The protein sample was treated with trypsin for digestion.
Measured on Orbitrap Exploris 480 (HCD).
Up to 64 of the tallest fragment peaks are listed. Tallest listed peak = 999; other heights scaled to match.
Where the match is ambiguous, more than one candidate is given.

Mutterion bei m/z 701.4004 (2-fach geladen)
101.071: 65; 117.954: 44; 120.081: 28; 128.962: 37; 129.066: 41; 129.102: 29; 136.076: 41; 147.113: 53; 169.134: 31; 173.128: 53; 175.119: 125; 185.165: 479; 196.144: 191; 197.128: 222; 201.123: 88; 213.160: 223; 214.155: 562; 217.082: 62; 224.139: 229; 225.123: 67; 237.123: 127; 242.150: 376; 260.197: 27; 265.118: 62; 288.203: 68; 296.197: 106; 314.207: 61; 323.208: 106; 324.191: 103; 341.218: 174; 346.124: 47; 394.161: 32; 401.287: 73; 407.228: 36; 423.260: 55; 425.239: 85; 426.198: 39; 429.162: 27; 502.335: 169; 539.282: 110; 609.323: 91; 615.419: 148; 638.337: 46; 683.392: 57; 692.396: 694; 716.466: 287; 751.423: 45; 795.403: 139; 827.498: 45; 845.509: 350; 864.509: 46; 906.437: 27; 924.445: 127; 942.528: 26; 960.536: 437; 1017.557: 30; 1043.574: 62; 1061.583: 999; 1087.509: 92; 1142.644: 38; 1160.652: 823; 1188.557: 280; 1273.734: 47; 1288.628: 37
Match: QLVTDETLTLLR
Posterior probability: 0.99
Molecular formula: C61H108N16O21; Backbone bonds with an ion: 11 of 11; Order taken from the database: none
Assignments: a1 101.071 | internal-VT-CO 173.128 | y1 175.119 | internal-VT 201.123 | a2 214.155 | internal-TD 217.082 | b2-H2O 224.139 | b2-NH3 225.123 | b2 242.150 | y2 288.203 | b3-H2O 323.208 | b3-NH3 324.191 | b3 341.218 | internal-TDE 346.124 | y3 401.287 | y7^2+ 423.260 | b4-NH3 425.239 | y4 502.335 | b5-H2O 539.282 | y5 615.419 | parent-H2O^2+ 692.396 | y6 716.466 | y7-H2O 827.498 | y7 845.509 | y8-H2O 942.528 | y8 960.536 | y9-H2O 1043.574 | y9 1061.583 | y10-H2O 1142.644 | y10 1160.652 | y11 1273.734
Apparently also in the isolation window: IVTYEWGEYLK (2+, m/z 700.86): y1 147.113 | b2 213.160 | y2 260.197 | b3 314.207 | y5 609.323 | y6 795.403 | y7 924.445 | y8 1087.509 | y9 1188.557